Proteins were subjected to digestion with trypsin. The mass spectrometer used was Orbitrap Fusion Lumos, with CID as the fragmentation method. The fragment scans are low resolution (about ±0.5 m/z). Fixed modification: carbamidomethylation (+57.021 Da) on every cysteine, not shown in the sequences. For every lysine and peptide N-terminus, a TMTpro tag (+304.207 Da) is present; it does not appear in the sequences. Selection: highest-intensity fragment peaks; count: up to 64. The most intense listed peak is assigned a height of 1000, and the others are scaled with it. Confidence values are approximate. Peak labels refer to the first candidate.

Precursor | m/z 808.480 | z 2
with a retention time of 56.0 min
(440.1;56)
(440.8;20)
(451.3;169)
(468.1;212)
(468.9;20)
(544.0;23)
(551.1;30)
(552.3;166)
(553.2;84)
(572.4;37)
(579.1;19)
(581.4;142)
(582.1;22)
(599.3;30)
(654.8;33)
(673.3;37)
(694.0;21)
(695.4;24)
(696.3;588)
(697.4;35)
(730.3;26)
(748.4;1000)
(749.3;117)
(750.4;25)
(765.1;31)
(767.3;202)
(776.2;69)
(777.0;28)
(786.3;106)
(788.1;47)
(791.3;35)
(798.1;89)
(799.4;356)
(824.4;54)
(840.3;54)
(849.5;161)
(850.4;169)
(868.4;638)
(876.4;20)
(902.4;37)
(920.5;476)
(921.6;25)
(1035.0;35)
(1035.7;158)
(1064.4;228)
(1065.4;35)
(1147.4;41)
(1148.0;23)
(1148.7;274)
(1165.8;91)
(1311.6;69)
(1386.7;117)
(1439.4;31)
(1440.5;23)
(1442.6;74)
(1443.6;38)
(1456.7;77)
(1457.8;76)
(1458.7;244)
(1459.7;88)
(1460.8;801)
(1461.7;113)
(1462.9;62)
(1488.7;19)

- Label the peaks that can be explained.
  a1 440.1
y1 451.3
b1 468.1
y2 552.3
b2 581.4
b3 696.3
b3 isotope 697.4
y4-H2O 730.3
y4 748.4
b4 767.3
precursor-H2O 2+ 799.4
a5 840.3
y5 849.5
b5-H2O 850.4
b5 868.4
y6-H2O 902.4
y6 920.5
y6 isotope 921.6
y7 1035.7
b7 1064.4
b7 isotope 1065.4
y8 1148.7

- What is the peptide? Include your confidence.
  YLDATPVTK [99%]